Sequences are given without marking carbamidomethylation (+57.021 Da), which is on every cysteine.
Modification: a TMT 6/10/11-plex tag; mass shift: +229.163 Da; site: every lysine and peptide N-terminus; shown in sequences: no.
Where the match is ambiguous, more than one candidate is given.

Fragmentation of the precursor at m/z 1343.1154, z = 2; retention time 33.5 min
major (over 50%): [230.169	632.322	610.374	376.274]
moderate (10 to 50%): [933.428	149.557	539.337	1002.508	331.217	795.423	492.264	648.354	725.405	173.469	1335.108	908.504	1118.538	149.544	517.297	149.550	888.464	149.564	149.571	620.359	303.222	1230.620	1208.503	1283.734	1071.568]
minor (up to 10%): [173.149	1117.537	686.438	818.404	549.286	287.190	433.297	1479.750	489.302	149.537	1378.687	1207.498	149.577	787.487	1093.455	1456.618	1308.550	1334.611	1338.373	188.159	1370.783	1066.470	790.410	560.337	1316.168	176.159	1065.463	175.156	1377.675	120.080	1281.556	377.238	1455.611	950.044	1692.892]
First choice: TWDWDCNTFLDNYDAYK
Confidence: 99%
Other candidates: n/a
Mods: only the fixed ones
Chemical formula: C117[13C]8H171N25[15N]2O37S
Monoisotopic mass: 2684.2259 Da
Precursor mass error: -3.6 ppm
Matched intensity: 64%
Residues the ladder does not order: none
Ions assigned: 230.169 = intact tag | 632.322 = b3 | 610.374 = y3 | 376.274 = y1 | 933.428 = b5 | 539.337 = y2 | 1002.508 = y6 | 331.217 = b1 | 725.405 = y4 | 1335.108 = parent-NH3 2+ isotope | 517.297 = b2 | 888.464 = y5 | 303.222 = a1 | 1230.620 = y8 | 1208.503 = b7 isotope | 1117.537 = y7 | 818.404 = b4 | 489.302 = a2 | 1207.498 = b7 | 1093.455 = b6 | 1456.618 = b9 isotope | 1308.550 = b8 | 1334.611 = parent-NH3 2+ | 1066.470 = a6 isotope | 790.410 = a4 | 1065.463 = a6 | 1377.675 = y9 | 120.080 = imm F | 1455.611 = b9

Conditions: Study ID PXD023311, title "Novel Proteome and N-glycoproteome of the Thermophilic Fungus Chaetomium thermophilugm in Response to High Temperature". The sample is from Thermochaetoides thermophila. Sample conditions: strain: CGMCC 3.17990; material: mycelium; medium: CCM medium; time: 3 days growth; temperature: 30, 50 and 55 °C mixed in one TMT set; fraction: 16. Digestion enzyme: trypsin. Fragmentation by HCD; spectra measured on Q Exactive Plus.